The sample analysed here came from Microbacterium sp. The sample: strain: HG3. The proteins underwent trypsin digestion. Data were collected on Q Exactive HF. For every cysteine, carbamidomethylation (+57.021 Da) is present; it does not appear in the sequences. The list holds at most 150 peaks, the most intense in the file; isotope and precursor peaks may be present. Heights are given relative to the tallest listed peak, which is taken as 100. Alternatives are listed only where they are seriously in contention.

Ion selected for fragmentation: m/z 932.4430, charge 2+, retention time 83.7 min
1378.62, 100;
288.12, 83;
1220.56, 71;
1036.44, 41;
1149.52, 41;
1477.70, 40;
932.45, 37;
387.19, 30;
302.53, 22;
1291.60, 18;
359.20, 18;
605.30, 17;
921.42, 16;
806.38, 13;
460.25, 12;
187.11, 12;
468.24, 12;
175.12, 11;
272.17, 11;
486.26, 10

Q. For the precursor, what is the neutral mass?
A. Applying (m/z − 1.00728) × 2 yields 1862.871 Da.

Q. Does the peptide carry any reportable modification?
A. No, nothing to report.

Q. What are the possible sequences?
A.
1) TADVVSAALDDMSGATSPR | 0.99

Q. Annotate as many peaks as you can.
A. y1 175.12, y2 272.17, y4 460.25, y8 806.38, y9 921.42, y10 1036.44, y11 1149.52, y12 1220.56, y13 1291.60, y14 1378.62, y15 1477.70, b3 288.12, b4 387.19, b5 486.26, b5-H2O 468.24, a4 359.20, precursor++ 932.45, int. VS 187.11